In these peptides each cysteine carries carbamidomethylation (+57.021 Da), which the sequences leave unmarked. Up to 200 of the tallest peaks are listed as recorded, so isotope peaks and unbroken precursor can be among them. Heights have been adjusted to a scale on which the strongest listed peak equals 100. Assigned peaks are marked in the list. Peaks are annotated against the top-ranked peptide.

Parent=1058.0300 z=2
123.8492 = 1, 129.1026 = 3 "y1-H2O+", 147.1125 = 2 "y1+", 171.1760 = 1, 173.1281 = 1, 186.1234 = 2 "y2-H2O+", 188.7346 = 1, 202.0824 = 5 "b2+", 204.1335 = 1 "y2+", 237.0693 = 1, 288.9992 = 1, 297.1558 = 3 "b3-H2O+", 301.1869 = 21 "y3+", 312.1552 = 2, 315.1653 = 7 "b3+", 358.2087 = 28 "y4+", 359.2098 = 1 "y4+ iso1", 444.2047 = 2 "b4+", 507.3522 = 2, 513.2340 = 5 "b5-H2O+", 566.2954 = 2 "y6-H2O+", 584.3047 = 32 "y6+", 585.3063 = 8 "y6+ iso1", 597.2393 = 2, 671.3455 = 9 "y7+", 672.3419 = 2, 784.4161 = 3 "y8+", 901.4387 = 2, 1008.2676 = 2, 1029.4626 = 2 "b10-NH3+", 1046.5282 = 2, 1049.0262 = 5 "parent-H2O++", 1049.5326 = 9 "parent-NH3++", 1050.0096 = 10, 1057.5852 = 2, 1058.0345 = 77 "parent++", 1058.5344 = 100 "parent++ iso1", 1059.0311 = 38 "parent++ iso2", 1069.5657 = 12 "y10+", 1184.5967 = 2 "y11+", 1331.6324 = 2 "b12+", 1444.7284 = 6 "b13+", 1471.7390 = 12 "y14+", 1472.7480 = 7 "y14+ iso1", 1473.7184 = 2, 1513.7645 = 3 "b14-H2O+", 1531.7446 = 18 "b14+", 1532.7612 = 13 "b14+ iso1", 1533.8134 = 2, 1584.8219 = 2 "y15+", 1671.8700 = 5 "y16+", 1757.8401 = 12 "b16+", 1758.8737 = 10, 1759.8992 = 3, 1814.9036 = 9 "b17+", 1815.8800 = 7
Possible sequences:
1. NSLESISSIDRELSPEGPGK: 99%
Theoretical neutral mass: 2114.0491 Da
Backbone bonds with an ion: 14 of 19

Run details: The sample material stems from Homo sapiens. The digesting enzyme was trypsin. Fragmentation technique: HCD.